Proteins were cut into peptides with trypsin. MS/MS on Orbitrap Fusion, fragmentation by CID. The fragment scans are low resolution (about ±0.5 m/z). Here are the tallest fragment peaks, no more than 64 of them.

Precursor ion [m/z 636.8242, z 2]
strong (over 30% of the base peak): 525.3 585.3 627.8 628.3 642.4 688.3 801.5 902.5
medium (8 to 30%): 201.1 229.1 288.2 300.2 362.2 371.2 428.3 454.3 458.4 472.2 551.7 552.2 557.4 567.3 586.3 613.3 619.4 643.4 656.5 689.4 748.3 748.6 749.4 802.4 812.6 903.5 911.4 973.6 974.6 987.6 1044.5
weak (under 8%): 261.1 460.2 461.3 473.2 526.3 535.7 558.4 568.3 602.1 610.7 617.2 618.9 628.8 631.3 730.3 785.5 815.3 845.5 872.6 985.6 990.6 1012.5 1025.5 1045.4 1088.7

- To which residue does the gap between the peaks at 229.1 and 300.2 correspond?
  Gap: 71.1 | Match: alanine (A) | Residue mass: 71.0

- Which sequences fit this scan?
  DLAATLYYNTK - 99%

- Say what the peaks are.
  {"201.1": "a2", "229.1": "b2", "300.2": "b3", "362.2": "y3", "371.2": "b4", "454.3": "b5-H2O", "472.2": "b5", "473.2": "b5 isotope", "525.3": "y4", "526.3": "y4 isotope", "557.4": "a6", "567.3": "b6-H2O", "568.3": "b6-H2O isotope", "585.3": "b6", "586.3": "b6 isotope", "627.8": "p-H2O++", "688.3": "y5", "689.4": "y5 isotope", "748.3": "b7", "801.5": "y6", "802.4": "y6 isotope", "902.5": "y7", "903.5": "y7 isotope", "911.4": "b8", "973.6": "y8", "974.6": "y8 isotope", "1025.5": "b9", "1044.5": "y9", "1045.4": "y9 isotope"}

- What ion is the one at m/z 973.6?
  Peak m/z 973.6 -> y8: the last 8 residues (ATLYYNTK), charge 1+.

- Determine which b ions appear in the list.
  b2, b3, b4, b5, b6, b7, b8 and b9.

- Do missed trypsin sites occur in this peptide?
  No site was missed.

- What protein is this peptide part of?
  Uncharacterized protein (AB1Y20_005542, A0AB34J629), residues 160 to 170.